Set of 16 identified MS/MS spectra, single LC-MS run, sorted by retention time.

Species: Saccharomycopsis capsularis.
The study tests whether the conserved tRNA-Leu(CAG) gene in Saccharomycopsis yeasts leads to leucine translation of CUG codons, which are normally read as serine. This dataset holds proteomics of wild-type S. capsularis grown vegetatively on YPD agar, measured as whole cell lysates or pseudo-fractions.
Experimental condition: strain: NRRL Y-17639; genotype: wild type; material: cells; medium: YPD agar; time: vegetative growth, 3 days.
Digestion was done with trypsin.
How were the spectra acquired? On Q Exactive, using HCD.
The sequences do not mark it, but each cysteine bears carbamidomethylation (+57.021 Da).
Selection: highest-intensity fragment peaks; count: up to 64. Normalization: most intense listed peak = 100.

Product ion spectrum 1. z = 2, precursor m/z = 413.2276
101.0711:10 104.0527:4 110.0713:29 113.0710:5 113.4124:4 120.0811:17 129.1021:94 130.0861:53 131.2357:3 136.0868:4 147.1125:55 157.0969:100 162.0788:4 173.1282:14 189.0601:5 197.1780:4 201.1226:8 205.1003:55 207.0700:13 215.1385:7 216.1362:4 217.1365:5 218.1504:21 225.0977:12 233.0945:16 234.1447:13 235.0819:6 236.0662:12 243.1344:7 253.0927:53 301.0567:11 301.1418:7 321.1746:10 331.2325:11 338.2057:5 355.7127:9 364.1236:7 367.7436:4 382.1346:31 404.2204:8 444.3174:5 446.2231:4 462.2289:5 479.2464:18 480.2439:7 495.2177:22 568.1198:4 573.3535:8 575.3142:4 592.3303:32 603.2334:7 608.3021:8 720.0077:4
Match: DHEILAK [99%]
Fragment annotation: 110.0713 -> Imm-H | 129.1021 -> y1-18 | 130.0861 -> y1-17 | 147.1125 -> y1 | 201.1226 -> y2-17 | 218.1504 -> y2 | 225.0977 -> a2 | 235.0819 -> b2-18 | 253.0927 -> b2 | 331.2325 -> y3 | 355.7127 -> y6(2+) | 364.1236 -> b3-18 | 382.1346 -> b3 | 404.2204 -> parent-18(2+) | 444.3174 -> y4 | 495.2177 -> b4 | 573.3535 -> y5 | 608.3021 -> b5

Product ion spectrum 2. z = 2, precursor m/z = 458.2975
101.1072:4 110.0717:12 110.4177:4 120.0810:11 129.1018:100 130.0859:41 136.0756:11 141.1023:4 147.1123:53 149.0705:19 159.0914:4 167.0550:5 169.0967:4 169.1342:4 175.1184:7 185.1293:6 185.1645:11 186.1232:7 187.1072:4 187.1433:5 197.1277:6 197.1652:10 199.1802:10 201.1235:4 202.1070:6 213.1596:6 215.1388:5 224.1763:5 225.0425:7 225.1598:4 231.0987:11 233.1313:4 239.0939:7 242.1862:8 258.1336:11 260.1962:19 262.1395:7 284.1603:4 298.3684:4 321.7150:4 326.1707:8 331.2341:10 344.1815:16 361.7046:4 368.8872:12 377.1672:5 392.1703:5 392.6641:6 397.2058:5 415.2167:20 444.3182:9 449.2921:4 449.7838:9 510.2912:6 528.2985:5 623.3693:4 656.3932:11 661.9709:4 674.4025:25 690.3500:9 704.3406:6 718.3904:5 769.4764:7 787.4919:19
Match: KLTEIAIK [99%]
Fragment annotation: 101.1072 -> a1 | 129.1018 -> y1-18 | 130.0859 -> y1-17 | 147.1123 -> y1 | 224.1763 -> b2-18 | 225.1598 -> b2-17 | 242.1862 -> b2 | 260.1962 -> y2 | 326.1707 -> int(LTE-18) | 331.2341 -> y3 | 344.1815 -> int(LTE) | 415.2167 -> int(TEIA) | 444.3182 -> y4 | 449.2921 -> parent-18(2+) | 449.7838 -> parent-17(2+) | 656.3932 -> b6 | 674.4025 -> y6 | 769.4764 -> b7 | 787.4919 -> y7

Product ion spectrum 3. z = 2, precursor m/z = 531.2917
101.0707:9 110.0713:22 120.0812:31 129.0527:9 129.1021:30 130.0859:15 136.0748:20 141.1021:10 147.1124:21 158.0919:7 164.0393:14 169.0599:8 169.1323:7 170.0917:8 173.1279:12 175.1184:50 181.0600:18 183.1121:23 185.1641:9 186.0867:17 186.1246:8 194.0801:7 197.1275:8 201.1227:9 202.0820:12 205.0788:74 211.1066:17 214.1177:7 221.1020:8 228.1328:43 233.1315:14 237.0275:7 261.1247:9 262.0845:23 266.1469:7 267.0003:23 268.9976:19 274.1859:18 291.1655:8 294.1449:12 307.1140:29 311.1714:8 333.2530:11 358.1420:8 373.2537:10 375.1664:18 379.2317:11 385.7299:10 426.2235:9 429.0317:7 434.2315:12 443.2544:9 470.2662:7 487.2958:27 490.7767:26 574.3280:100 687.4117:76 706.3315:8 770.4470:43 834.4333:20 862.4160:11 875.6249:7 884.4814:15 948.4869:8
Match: LNM[+15.9949]LSNVVR [99%]
Fragment annotation: 158.0919 -> y1-17 | 175.1184 -> y1 | 211.1066 -> b2-17 | 228.1328 -> b2 | 274.1859 -> y2 | 311.1714 -> b3-64 | 358.1420 -> b3-17 | 373.2537 -> y3 | 375.1664 -> b3 | 470.2662 -> y4-17 | 487.2958 -> y4 | 574.3280 -> y5 | 687.4117 -> y6 | 770.4470 -> y7-64 | 948.4869 -> y8

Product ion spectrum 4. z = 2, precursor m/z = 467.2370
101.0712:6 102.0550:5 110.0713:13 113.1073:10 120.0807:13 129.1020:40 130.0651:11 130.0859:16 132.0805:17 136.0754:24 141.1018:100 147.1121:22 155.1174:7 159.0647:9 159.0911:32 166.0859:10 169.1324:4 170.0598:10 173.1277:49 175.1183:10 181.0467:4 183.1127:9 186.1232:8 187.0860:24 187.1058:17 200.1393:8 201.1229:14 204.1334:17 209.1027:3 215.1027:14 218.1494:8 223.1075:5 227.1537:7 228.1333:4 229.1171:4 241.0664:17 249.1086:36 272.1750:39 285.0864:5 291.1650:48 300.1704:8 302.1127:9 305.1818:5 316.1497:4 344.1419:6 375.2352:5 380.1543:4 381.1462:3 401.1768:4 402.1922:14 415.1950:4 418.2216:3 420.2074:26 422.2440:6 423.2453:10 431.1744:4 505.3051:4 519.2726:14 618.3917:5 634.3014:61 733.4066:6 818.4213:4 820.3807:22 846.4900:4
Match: LWDVESGK [99%]
Fragment annotation: 102.0550 -> Imm-E | 129.1020 -> y1-18 | 130.0859 -> y1-17 | 147.1121 -> y1 | 159.0911 -> Imm-W | 186.1232 -> y2-18 | 187.1058 -> y2-17 | 204.1334 -> y2 | 272.1750 -> a2 | 291.1650 -> y3 | 300.1704 -> b2 | 316.1497 -> int(VES) | 344.1419 -> int(DVE) | 401.1768 -> int(WDV) | 402.1922 -> y4-18 | 415.1950 -> b3 | 420.2074 -> y4 | 431.1744 -> int(DVES) | 519.2726 -> y5 | 634.3014 -> y6 | 820.3807 -> y7

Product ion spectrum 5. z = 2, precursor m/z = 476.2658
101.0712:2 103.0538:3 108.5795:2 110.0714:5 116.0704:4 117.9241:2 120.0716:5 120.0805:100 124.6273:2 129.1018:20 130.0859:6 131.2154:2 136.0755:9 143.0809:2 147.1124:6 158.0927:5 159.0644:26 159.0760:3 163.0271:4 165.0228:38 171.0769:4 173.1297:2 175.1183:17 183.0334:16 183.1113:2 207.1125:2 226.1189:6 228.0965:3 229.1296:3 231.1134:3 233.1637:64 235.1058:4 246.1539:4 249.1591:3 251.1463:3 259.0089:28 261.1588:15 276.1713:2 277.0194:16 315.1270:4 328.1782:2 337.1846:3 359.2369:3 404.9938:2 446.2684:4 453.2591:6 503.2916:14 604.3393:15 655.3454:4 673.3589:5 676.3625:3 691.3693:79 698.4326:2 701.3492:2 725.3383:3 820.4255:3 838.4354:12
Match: LFSTGSIAR [99%]
Fragment annotation: 120.0805 -> Imm-F | 158.0927 -> y1-17 | 159.0760 -> int(TG) | 175.1183 -> y1 | 207.1125 -> int(FS-28) | 229.1296 -> y2-17 | 233.1637 -> a2 | 235.1058 -> int(FS) | 246.1539 -> y2 | 261.1588 -> b2 | 337.1846 -> y7-18(2+) | 359.2369 -> y3 | 446.2684 -> y4 | 503.2916 -> y5 | 604.3393 -> y6 | 673.3589 -> y7-18 | 691.3693 -> y7 | 820.4255 -> y8-18 | 838.4354 -> y8

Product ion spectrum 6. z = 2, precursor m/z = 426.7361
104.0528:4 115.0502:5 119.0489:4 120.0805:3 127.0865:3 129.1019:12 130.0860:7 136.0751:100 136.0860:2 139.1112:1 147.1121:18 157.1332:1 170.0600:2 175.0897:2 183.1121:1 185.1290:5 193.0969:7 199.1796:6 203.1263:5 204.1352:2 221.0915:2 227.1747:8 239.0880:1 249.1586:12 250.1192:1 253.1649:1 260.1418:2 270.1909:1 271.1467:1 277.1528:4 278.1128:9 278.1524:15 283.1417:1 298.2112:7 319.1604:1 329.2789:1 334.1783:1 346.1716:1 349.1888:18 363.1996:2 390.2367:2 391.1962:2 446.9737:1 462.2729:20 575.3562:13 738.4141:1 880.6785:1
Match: GGYIIAMK [99%]
Fragment annotation: 104.0528 -> Imm-M | 115.0502 -> b2 | 129.1019 -> y1-18 | 130.0860 -> y1-17 | 136.0751 -> Imm-Y | 147.1121 -> y1 | 157.1332 -> int(IA-28) | 185.1290 -> int(IA) | 193.0969 -> int(GY-28) | 199.1796 -> int(II-28) | 221.0915 -> int(GY) | 227.1747 -> int(II) | 249.1586 -> int(YI-28) | 250.1192 -> a3 | 260.1418 -> y2-18 | 277.1528 -> int(YI) | 278.1128 -> b3 | 278.1524 -> y2 | 298.2112 -> int(IIA) | 349.1888 -> y3 | 363.1996 -> a4 | 390.2367 -> int(YII) | 391.1962 -> b4 | 462.2729 -> y4 | 575.3562 -> y5 | 738.4141 -> y6

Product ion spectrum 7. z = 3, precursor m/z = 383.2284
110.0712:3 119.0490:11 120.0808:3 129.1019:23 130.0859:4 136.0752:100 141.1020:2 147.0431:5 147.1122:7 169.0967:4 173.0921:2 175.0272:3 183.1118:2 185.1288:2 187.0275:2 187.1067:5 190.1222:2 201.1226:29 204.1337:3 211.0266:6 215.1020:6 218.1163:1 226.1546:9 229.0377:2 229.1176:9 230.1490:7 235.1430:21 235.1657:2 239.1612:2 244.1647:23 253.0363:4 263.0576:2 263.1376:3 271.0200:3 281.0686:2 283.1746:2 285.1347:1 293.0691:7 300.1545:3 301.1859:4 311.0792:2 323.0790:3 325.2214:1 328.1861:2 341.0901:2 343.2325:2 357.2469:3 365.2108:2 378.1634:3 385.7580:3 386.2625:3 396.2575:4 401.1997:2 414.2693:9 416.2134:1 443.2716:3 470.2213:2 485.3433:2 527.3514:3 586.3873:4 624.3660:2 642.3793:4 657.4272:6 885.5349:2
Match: YVDLATKIPK [99%]
Fragment annotation: 129.1019 -> y1-18 | 130.0859 -> y1-17 | 136.0752 -> Imm-Y | 147.1122 -> y1 | 173.0921 -> int(AT) | 185.1288 -> int(LA) | 187.1067 -> int(VD-28) | 201.1226 -> int(DL-28) | 215.1020 -> int(VD) | 226.1546 -> y2-18 | 229.1176 -> int(DL) | 230.1490 -> int(TK) | 235.1430 -> a2 | 244.1647 -> y2 | 263.1376 -> b2 | 283.1746 -> int(ATK-18) | 300.1545 -> int(DLA) | 301.1859 -> int(ATK) | 325.2214 -> int(TKI-18) | 328.1861 -> int(VDL) | 343.2325 -> int(TKI) | 357.2469 -> y3 | 378.1634 -> b3 | 385.7580 -> y7(2+) | 401.1997 -> int(DLAT) | 414.2693 -> int(LATK) | 443.2716 -> y8(2+) | 485.3433 -> y4 | 586.3873 -> y5 | 657.4272 -> y6 | 885.5349 -> y8

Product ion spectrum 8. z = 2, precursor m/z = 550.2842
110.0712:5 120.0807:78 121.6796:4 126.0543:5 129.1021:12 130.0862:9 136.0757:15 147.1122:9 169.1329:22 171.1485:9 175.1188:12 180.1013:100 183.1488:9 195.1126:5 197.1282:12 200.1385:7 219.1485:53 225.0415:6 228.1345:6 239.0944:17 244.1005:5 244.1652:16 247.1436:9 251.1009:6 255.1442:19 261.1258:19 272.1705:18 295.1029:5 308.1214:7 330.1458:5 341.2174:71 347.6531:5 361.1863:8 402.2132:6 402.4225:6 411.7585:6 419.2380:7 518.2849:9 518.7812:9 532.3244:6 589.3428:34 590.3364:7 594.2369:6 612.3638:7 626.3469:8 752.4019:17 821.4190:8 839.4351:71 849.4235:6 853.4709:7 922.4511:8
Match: LM[+15.9949]SYGLFPR [99%]
Fragment annotation: 120.0807 -> Imm-F | 136.0757 -> Imm-Y | 175.1188 -> y1 | 197.1282 -> b2-64 | 255.1442 -> y2-17 | 261.1258 -> b2 | 272.1705 -> y2 | 308.1214 -> int(SYG) | 330.1458 -> b3-18 | 402.2132 -> y3-17 | 419.2380 -> y3 | 518.2849 -> parent-64(2+) | 532.3244 -> y4 | 589.3428 -> y5 | 752.4019 -> y6 | 821.4190 -> y7-18 | 839.4351 -> y7

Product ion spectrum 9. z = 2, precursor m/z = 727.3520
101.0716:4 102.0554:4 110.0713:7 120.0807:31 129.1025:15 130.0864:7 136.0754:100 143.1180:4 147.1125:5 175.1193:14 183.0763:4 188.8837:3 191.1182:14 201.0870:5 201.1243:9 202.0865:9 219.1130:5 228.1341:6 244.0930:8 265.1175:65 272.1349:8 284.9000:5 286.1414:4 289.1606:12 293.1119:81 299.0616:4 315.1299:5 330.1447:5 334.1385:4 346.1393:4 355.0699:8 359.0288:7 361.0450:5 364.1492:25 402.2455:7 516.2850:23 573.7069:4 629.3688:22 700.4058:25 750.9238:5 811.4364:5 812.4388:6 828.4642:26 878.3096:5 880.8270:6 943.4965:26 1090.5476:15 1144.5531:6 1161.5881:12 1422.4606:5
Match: YEAFDQALNINR [99%]
Fragment annotation: 101.0716 -> Imm-Q | 102.0554 -> Imm-E | 120.0807 -> Imm-F | 136.0754 -> Imm-Y | 175.1193 -> y1 | 183.0763 -> int(EA-18) | 191.1182 -> int(AF-28) | 201.0870 -> int(EA) | 219.1130 -> int(AF) | 228.1341 -> int(LN) | 244.0930 -> int(DQ) | 265.1175 -> a2 | 272.1349 -> y2-17 | 289.1606 -> y2 | 293.1119 -> b2 | 315.1299 -> int(DQA) | 334.1385 -> int(AFD) | 346.1393 -> b3-18 | 364.1492 -> b3 | 402.2455 -> y3 | 516.2850 -> y4 | 629.3688 -> y5 | 700.4058 -> y6 | 811.4364 -> y7-17 | 828.4642 -> y7 | 943.4965 -> y8 | 1090.5476 -> y9 | 1144.5531 -> y10-17 | 1161.5881 -> y10

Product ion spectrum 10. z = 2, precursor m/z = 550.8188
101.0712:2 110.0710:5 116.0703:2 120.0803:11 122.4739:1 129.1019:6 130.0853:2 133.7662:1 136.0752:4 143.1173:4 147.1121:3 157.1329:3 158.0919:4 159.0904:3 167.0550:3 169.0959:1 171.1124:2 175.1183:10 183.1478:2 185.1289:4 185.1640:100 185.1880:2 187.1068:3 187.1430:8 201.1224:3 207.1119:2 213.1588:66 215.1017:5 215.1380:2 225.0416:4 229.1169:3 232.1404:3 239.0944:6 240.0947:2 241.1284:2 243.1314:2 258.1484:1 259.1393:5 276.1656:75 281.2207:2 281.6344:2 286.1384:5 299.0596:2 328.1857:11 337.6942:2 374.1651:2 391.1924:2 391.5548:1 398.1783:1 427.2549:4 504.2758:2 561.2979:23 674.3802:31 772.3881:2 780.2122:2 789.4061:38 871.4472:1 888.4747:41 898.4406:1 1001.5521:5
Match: VLVDLGLDTR [99%]
Fragment annotation: 143.1173 -> int(LG-28) | 158.0919 -> y1-17 | 171.1124 -> int(LG) | 175.1183 -> y1 | 185.1640 -> a2 | 187.1068 -> int(VD-28) | 201.1224 -> int(DL-28) | 213.1588 -> b2 | 215.1017 -> int(VD) | 229.1169 -> int(DL) | 259.1393 -> y2-17 | 276.1656 -> y2 | 286.1384 -> int(DLG) | 328.1857 -> int(LVD) | 337.6942 -> y6(2+) | 374.1651 -> y3-17 | 391.1924 -> y3 | 427.2549 -> b4 | 504.2758 -> y4 | 561.2979 -> y5 | 674.3802 -> y6 | 772.3881 -> y7-17 | 789.4061 -> y7 | 871.4472 -> y8-17 | 888.4747 -> y8 | 1001.5521 -> y9

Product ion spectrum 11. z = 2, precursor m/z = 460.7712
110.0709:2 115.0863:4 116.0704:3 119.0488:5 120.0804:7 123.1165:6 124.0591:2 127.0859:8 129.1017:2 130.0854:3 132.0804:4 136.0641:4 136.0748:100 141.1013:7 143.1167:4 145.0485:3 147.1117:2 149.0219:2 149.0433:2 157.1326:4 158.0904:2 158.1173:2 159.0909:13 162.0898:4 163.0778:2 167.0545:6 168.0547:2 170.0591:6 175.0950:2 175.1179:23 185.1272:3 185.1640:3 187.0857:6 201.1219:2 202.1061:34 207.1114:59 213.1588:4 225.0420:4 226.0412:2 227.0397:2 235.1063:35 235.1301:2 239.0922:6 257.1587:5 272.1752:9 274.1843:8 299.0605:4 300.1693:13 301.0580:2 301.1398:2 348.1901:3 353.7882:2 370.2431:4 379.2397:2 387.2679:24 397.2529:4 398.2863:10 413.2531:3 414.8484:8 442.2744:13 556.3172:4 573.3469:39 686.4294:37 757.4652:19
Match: YALWLVR [99%]
Fragment annotation: 136.0748 -> Imm-Y | 157.1326 -> int(AL-28) | 158.0904 -> y1-17 | 159.0909 -> Imm-W | 175.1179 -> y1 | 185.1272 -> int(AL) | 185.1640 -> int(LV-28) | 207.1114 -> a2 | 213.1588 -> int(LV) | 235.1063 -> b2 | 257.1587 -> y2-17 | 272.1752 -> int(LW-28) | 274.1843 -> y2 | 300.1693 -> int(LW) | 348.1901 -> b3 | 370.2431 -> y3-17 | 379.2397 -> y6(2+) | 387.2679 -> y3 | 413.2531 -> int(LWL) | 556.3172 -> y4-17 | 573.3469 -> y4 | 686.4294 -> y5 | 757.4652 -> y6

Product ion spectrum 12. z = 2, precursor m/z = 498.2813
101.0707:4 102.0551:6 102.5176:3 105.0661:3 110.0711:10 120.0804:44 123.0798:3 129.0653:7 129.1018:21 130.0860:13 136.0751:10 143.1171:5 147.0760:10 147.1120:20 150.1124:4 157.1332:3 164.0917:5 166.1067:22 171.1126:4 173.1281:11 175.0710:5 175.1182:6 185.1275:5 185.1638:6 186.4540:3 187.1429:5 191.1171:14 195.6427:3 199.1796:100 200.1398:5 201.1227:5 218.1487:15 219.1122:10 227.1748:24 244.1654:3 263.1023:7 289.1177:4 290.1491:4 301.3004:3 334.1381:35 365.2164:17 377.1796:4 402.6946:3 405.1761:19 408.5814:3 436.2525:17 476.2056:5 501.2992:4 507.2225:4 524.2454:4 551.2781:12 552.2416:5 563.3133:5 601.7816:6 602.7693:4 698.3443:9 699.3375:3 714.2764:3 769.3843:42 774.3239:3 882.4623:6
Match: LLAFDAFAK [99%]
Fragment annotation: 120.0804 -> Imm-F | 129.1018 -> y1-18 | 130.0860 -> y1-17 | 147.1120 -> y1 | 157.1332 -> int(LA-28) | 185.1275 -> int(LA) | 191.1171 -> int(AF-28) | 199.1796 -> a2 | 200.1398 -> y2-18 | 201.1227 -> y2-17 | 218.1487 -> y2 | 219.1122 -> int(AF) | 227.1748 -> b2 | 263.1023 -> int(FD) | 290.1491 -> int(AFA) | 334.1381 -> int(AFD) | 365.2164 -> y3 | 405.1761 -> int(AFDA) | 436.2525 -> y4 | 551.2781 -> y5 | 698.3443 -> y6 | 769.3843 -> y7 | 882.4623 -> y8

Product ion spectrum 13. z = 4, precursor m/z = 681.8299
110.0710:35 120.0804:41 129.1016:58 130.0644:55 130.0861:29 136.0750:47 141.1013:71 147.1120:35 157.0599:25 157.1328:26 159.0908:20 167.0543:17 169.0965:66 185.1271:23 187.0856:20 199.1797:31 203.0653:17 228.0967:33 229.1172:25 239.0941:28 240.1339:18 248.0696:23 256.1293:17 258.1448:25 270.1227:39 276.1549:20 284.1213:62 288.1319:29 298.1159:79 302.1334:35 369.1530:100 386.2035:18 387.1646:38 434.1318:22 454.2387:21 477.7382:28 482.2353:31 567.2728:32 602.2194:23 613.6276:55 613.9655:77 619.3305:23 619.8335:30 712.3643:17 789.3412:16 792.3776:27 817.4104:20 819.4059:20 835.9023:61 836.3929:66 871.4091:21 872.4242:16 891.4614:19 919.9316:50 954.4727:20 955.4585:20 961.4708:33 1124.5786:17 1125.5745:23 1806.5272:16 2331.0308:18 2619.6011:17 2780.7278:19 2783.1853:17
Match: EWALIDGTPASCADIGIHHLYQEK [99%]
Fragment annotation: 110.0710 -> Imm-H | 129.1016 -> y1-18 | 130.0644 -> y2-17(2+) | 130.0861 -> y1-17 | 136.0750 -> Imm-Y | 141.1013 -> int(PA-28) | 147.1120 -> y1 | 157.1328 -> int(AL-28) | 159.0908 -> Imm-W | 169.0965 -> int(PA) | 185.1271 -> int(AL) | 229.1172 -> int(ID) | 248.0696 -> int(SC) | 256.1293 -> int(GTP) | 258.1448 -> y2-18 | 276.1549 -> y2 | 288.1319 -> a2 | 298.1159 -> b2-18 | 369.1530 -> b3-18 | 386.2035 -> y3-18 | 387.1646 -> b3 | 434.1318 -> int(SCAD) | 477.7382 -> y7(2+) | 482.2353 -> b4-18 | 567.2728 -> y4 | 602.2194 -> int(PASCAD) | 613.6276 -> y16(3+) | 613.9655 -> y16(3+) isotope | 619.3305 -> y10(2+) | 619.8335 -> y10(2+) isotope | 712.3643 -> y12(2+) | 792.3776 -> y13(2+) | 817.4104 -> y6 | 835.9023 -> y14(2+) | 871.4091 -> y15(2+) | 919.9316 -> y16(2+) | 954.4727 -> y7 | 961.4708 -> y17-18(2+) | 1124.5786 -> y9 | 1125.5745 -> y9 isotope

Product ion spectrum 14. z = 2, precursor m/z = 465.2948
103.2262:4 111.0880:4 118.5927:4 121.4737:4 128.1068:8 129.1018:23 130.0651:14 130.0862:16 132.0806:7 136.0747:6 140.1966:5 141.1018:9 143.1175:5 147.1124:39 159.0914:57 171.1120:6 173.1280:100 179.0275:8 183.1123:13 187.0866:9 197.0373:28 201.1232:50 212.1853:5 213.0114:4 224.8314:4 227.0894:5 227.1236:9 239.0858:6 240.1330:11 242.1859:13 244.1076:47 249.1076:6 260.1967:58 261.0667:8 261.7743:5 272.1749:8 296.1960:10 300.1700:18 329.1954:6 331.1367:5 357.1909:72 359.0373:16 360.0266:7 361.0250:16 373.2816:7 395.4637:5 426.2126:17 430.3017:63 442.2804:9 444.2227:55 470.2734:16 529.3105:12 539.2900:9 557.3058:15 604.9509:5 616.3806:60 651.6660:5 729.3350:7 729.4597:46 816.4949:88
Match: ISLWGILK [99%]
Fragment annotation: 129.1018 -> y1-18 | 130.0862 -> y1-17 | 143.1175 -> int(GI-28) | 147.1124 -> y1 | 159.0914 -> Imm-W | 171.1120 -> int(GI) | 173.1280 -> a2 | 183.1123 -> b2-18 | 201.1232 -> b2 | 242.1859 -> y2-18 | 244.1076 -> int(WG) | 260.1967 -> y2 | 272.1749 -> int(LW-28) | 296.1960 -> b3-18 | 300.1700 -> int(LW) | 357.1909 -> int(LWG) | 373.2816 -> y3 | 430.3017 -> y4 | 444.2227 -> int(SLWG) | 470.2734 -> int(LWGI) | 529.3105 -> a5 | 557.3058 -> b5 | 616.3806 -> y5 | 729.4597 -> y6 | 816.4949 -> y7

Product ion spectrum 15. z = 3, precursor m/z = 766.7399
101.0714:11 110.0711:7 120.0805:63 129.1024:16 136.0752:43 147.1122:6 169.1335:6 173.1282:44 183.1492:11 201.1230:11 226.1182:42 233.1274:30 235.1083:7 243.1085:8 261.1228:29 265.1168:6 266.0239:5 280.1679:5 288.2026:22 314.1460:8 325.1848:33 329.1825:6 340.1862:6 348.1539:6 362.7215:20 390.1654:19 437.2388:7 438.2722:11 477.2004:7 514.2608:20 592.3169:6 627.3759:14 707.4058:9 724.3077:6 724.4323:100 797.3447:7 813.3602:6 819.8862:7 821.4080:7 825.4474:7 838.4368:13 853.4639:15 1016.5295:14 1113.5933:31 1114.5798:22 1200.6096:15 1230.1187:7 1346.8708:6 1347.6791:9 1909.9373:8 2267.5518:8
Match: SIQNAPQVLFSPYEPPLELR [99%]
Fragment annotation: 101.0714 -> Imm-Q | 120.0805 -> Imm-F | 136.0752 -> Imm-Y | 173.1282 -> a2 | 201.1230 -> b2 | 226.1182 -> int(PQ) | 233.1274 -> int(PY-28) | 235.1083 -> int(FS) | 243.1085 -> int(QN) | 261.1228 -> int(PY) | 288.2026 -> y2 | 314.1460 -> int(QNA) | 325.1848 -> int(PQV) | 329.1825 -> b3 | 340.1862 -> int(PLE) | 348.1539 -> int(SPY) | 362.7215 -> y6(2+) | 390.1654 -> int(PYE) | 437.2388 -> int(EPPL) | 438.2722 -> int(PQVL) | 514.2608 -> b5 | 627.3759 -> y5 | 707.4058 -> y6-17 | 724.4323 -> y6 | 821.4080 -> b8-17 | 838.4368 -> b8 | 853.4639 -> y7 | 1016.5295 -> y8 | 1113.5933 -> y9 | 1200.6096 -> y10 | 1347.6791 -> y11

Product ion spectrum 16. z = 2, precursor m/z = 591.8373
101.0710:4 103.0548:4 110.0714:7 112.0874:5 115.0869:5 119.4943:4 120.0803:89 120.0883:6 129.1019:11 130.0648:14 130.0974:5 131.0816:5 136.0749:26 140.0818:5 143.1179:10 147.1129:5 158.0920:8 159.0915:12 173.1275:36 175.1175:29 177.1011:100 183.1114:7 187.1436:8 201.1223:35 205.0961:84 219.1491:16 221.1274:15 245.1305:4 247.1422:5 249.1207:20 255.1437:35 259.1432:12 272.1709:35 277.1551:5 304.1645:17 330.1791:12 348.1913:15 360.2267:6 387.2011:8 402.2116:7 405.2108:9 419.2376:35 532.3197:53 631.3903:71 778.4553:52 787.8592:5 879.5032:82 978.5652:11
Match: GFVTFVLFPR [99%]
Fragment annotation: 112.0874 -> Imm-R-17 | 120.0803 -> Imm-F | 158.0920 -> y1-17 | 173.1275 -> int(VT-28) | 175.1175 -> y1 | 177.1011 -> a2 | 183.1114 -> int(VT-18) | 201.1223 -> int(VT) | 205.0961 -> b2 | 219.1491 -> int(FV-28) | 221.1274 -> int(TF-28) | 247.1422 -> int(FV) | 249.1207 -> int(TF) | 255.1437 -> y2-17 | 272.1709 -> y2 | 304.1645 -> b3 | 330.1791 -> int(FVT-18) | 348.1913 -> int(FVT) | 360.2267 -> int(FVL) | 387.2011 -> b4-18 | 402.2116 -> y3-17 | 405.2108 -> b4 | 419.2376 -> y3 | 532.3197 -> y4 | 631.3903 -> y5 | 778.4553 -> y6 | 879.5032 -> y7 | 978.5652 -> y8